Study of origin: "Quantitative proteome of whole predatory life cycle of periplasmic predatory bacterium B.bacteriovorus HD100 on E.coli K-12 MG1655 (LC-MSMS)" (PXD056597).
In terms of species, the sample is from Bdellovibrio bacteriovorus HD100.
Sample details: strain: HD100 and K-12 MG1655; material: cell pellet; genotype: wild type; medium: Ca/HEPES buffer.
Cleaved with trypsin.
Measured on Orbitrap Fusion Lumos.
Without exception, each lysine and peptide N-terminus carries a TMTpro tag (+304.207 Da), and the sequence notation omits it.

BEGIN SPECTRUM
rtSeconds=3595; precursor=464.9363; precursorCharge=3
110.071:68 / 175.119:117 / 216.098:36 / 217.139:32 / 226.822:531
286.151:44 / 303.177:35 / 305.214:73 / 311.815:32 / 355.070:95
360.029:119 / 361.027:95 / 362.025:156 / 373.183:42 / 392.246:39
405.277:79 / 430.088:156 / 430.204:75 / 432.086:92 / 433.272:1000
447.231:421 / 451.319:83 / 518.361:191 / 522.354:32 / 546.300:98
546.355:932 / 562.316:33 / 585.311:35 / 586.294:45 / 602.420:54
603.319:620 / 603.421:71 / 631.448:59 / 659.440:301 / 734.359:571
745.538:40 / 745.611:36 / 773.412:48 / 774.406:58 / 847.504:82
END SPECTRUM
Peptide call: QILMGVGSQR
Confidence: very strong, 99%
Could also be: none close
Theoretical neutral mass: 1391.7880 Da | Precursor mass error: -0.6 ppm | Share of listed intensity explained: 72% | Cleavages seen: 8 of 9 | From protein: Isopentenyl-diphosphate delta-isomerase (fni, Q6MMK2) | Organism: Bdellovibrio bacteriovorus | Measured neutral mass: 1391.787 Da | Residues the ladder does not order: G7-S8
Peak annotations:
  433.27 b1+
  546.36 b2+
  603.32 y6+
  734.36 y7+
  447.23 y4+
  659.44 b3+
  518.36 a2+
  175.12 y1+
  546.30 y5+
  847.50 b5+
  405.28 a1+
  430.20 y4-NH3+
  305.21 cleaved tag
  631.45 a3+
  586.29 y6-NH3+
  286.15 y2-NH3+
  373.18 y3-NH3+
  216.10 int SQ
  585.31 y6-H2O+
  303.18 y2+